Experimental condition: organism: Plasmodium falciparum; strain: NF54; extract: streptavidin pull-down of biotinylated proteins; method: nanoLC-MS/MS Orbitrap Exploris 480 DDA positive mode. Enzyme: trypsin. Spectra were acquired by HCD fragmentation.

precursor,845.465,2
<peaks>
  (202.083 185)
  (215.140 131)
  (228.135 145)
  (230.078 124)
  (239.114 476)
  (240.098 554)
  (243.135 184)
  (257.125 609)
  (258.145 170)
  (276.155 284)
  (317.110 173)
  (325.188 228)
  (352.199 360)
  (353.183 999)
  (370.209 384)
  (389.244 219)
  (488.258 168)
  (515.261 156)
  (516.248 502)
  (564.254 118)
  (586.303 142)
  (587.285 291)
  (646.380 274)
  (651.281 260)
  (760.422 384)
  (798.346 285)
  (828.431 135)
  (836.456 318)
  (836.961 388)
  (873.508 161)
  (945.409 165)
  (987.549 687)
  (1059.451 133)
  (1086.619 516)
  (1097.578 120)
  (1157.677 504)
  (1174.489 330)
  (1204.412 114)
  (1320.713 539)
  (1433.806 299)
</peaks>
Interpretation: QQLYAVNLNGSIIEK
Estimated probability: 99%
PTMs: none
Molecular formula: C75H124N20O24
Bonds covered: 9 of 14
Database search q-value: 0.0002
Neutral mass: 1688.915 Da
Fragment annotation: 215.140 = int IE-CO | 228.135 = int NL | 239.114 = b2-H2O+ | 240.098 = b2-NH3+ | 243.135 = int IE | 257.125 = b2+ | 258.145 = y2-H2O+ | 276.155 = y2+ | 352.199 = b3-H2O+ | 353.183 = b3-NH3+ | 370.209 = b3+ | 389.244 = y3+ | 515.261 = b4-H2O+ | 516.248 = b4-NH3+ | 586.303 = b5-H2O+ | 587.285 = b5-NH3+ | 646.380 = y6+ | 760.422 = y7+ | 836.456 = prec-H2O++ | 836.961 = prec-H2O++ M+1 | 873.508 = y8+ | 987.549 = y9+ | 1086.619 = y10+ | 1320.713 = y12+ | 1433.806 = y13+
Probably mixed in: SNDSIDNFFSGNMDK (2+), giving 202.083 = b2+ | 317.110 = b3+ | 651.281 = y6+ | 798.346 = y7+ | 1174.489 = y10+